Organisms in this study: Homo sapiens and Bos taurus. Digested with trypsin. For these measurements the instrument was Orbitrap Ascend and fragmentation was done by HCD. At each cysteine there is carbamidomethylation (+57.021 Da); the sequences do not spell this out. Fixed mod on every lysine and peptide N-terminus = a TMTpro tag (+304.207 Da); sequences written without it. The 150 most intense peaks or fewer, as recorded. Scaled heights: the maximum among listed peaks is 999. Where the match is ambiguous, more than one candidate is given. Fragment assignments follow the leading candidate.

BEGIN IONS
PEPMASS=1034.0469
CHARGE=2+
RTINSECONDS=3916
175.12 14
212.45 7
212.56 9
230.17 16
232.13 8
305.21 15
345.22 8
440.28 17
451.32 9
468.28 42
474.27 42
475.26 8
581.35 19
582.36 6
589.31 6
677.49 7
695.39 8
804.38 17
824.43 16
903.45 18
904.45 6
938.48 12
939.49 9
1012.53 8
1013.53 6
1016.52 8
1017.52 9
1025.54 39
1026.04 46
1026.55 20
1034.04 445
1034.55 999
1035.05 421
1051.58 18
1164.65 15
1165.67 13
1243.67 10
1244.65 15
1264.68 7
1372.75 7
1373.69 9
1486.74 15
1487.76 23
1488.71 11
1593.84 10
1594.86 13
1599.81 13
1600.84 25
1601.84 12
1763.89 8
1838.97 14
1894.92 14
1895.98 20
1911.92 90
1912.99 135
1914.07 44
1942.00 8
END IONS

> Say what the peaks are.
y_1: 175.12
y_3: 345.22
y_4: 474.27
y_7: 804.38
y_8: 903.45
y_9: 1016.52
y_11: 1243.67
y_13: 1486.74
y_14: 1599.81
b_1: 468.28
b_2: 581.35
b_3: 695.39
b_4: 824.43
b_5: 938.48
b_6: 1051.58
b_7: 1164.65
b_11: 1593.84
a_1: 440.28
precursor-NH3^2+: 1025.54
cleaved tag: 305.21
b_5 13C: 939.49
y_9 13C: 1017.52
precursor-NH3^2+ 13C: 1026.04
precursor-NH3^2+ 13C2: 1026.55
b_11 13C: 1594.86

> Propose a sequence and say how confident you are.
YINENLIVNTDELGR (prob. 99%)

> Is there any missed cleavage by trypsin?
None were missed.

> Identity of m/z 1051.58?
m/z 1051.58 is identified as b_6, representing the first 6 residues (YINENL), charge 1+.

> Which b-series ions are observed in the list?
b1, b2, b3, b4, b5, b6, b7 and b11.